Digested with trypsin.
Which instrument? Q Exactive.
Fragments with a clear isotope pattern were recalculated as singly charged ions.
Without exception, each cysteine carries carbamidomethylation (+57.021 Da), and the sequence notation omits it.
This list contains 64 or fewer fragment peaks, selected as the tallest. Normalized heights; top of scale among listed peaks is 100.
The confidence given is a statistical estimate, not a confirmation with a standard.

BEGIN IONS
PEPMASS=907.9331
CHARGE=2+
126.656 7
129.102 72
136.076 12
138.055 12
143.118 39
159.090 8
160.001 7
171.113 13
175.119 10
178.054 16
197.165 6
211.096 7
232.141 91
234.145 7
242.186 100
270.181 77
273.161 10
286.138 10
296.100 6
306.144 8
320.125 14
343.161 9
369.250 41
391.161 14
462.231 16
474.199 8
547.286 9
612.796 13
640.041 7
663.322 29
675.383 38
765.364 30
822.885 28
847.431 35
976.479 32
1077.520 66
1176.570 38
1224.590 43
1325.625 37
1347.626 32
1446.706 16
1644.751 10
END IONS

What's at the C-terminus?
Arginine [R].

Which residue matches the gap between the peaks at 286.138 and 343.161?
The peaks are 57.023 apart, matching glycine (G) with residue mass 57.021.

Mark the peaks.
143.12 a2, 171.11 b2, 175.12 y1, 232.14 y2, 286.14 b3, 306.14 internal GFT, 320.13 internal DGF, 343.16 b4, 547.29 y5, 612.80 y11^2+, 663.32 y12^2+, 675.38 y6, 765.36 y14^2+, 822.89 y15^2+, 847.43 y8, 976.48 y9, 1077.52 y10, 1224.59 y11, 1325.63 y12, 1644.75 y15

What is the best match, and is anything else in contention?
* AVDGFTFTEGDKSLDGR, 99%

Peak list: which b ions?
b2, b3 and b4.

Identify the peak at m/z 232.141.
The peak at m/z 232.141 is the ion y2, which here means the last 2 residues (GR), charge 1+.